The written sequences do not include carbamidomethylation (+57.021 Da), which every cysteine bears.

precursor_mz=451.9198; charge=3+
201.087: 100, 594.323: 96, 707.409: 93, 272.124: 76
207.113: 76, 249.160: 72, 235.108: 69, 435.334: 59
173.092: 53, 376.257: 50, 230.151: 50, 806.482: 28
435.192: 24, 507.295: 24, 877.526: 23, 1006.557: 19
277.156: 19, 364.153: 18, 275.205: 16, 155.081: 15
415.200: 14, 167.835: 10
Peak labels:
275.205  y2 +KK
376.257  y3 +T
507.295  y4 +M
594.323  y5 +S
707.409  y6 +L
806.482  y7 +V
877.526  y8 +A
1006.557  y9 +E
277.156  b2 +IY
249.160  a2
173.092  AE-CO internal
201.087  AE internal
207.113  YA-CO internal
230.151  TK internal
235.108  YA internal
272.124  AEA internal
Putative peptide: IYAEAVLSMTKK
Assignment confidence: 99%
Not ruled out: none in contention
Modified residues: none; Cleavages seen: 9 of 11; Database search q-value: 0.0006; Precursor neutral mass: 1352.738 Da; Order not shown by the fragments: I1-Y2

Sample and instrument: Sample details: organism: Trichodesmium; material: colonies of mixed morphology; setting: open ocean surface, subtropical Atlantic; extract: SDS protein extract, tryptic digest. Proteins were digested with trypsin. Acquired on Q Exactive HF.